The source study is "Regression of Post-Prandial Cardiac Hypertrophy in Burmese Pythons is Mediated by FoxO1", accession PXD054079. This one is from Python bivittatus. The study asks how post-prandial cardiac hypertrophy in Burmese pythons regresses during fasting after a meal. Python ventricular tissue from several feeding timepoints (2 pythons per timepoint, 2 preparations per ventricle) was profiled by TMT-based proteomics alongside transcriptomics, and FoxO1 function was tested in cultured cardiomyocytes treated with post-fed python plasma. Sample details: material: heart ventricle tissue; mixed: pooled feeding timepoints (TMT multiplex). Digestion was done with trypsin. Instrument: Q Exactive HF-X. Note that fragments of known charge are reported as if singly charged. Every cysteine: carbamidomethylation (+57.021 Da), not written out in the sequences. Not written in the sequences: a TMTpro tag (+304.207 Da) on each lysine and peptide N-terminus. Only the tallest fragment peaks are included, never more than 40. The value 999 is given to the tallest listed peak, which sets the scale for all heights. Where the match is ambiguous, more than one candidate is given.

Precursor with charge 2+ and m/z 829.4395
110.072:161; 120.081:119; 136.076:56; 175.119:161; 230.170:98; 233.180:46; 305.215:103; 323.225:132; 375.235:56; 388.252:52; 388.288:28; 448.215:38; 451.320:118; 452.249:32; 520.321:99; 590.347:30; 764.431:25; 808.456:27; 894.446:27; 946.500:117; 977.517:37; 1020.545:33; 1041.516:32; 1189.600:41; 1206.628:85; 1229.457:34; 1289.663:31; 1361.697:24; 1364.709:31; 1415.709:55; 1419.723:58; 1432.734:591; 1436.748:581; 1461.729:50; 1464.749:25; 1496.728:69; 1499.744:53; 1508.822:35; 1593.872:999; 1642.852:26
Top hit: M[+15.9949]WQQFLETVR
Confidence in the match: fairly high, 90%
Modified residues: oxidation on M1
Calculated monoisotopic mass: 1656.8619 Da
Precursor error: +1.6 ppm
Explained intensity: 17%
From protein: Epoxide hydrolase (EPHX1, A0A9F2RAI0)
Taxon: Python bivittatus
Neutral mass: 1656.864 Da
Stretches of unproven order: L6-E7, T8-V9
Peak annotations: 120.081 [Imm-F]; 175.119 [y1]; 305.215 [tag ion]; 375.235 [y3]; 452.249 [b1]; 764.431 [y6]; 894.446 [b4]; 977.517 [b5-CH4SO]; 1020.545 [y8]; 1041.516 [b5]; 1189.600 [y9-NH3]; 1206.628 [y9]